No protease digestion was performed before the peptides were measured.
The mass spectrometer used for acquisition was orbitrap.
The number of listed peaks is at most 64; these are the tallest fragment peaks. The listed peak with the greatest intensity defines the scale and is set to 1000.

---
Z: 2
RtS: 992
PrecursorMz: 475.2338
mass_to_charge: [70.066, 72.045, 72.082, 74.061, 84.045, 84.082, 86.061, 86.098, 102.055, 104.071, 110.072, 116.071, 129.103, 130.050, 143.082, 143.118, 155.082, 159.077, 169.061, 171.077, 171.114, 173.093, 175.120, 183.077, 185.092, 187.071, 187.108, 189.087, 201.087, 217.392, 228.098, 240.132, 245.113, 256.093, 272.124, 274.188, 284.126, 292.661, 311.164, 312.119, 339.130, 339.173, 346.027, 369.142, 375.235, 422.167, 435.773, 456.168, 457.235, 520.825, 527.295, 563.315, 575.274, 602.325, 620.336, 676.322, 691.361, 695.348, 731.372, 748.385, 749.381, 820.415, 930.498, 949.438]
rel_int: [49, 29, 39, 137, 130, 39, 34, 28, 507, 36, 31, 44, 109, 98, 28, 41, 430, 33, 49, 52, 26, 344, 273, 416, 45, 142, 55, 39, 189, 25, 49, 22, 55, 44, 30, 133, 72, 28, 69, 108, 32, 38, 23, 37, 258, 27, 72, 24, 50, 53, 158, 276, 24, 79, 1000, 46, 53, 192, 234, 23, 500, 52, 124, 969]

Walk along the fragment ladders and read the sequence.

Precursor (2+) at m/z 475.2338: neutral mass 948.453 Da.

y series, read from the C-terminus, beginning at water plus a proton (19.018):
y1 175.120: +156.102 = R
y2 274.188: +99.068 = V
y3 375.235: +101.047 = T
y5 563.315: +188.080 = possibly G + M, or S + T
y6 620.336: +57.021 = G
y7 749.381: +129.045 = E
y8 820.415: +71.034 = A
MH+ exceeds the last y ion by 129.05, corresponding to E

These steps get as far as EAEG{188.080}TVR, leaving the gaps open.

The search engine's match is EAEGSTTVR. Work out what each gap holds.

188.080: ST, 188.080 by calculation
Whole peptide: calculated 948.451 Da, measured 948.453.

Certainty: 99%
Identified fragments: 175.120 = y1+, 274.188 = y2+, 375.235 = y3+, 563.315 = y5+, 620.336 = y6+, 749.381 = y7+, 820.415 = y8+, 201.087 = b2+, 602.325 = y6-H2O+, 731.372 = y7-H2O+, 183.077 = b2-H2O+, 312.119 = b3-H2O+, 369.142 = b4-H2O+, 456.168 = b5-H2O+, 102.055 = a1+, 173.093 = a2+, 159.077 = internal-EG-CO, 169.061 = internal-EG-H2O, 171.077 = internal-ST-H2O, 187.071 = internal-EG, 189.087 = internal-ST, 72.082 = imm. V, 74.061 = imm. T, 84.045 = imm. E-H2O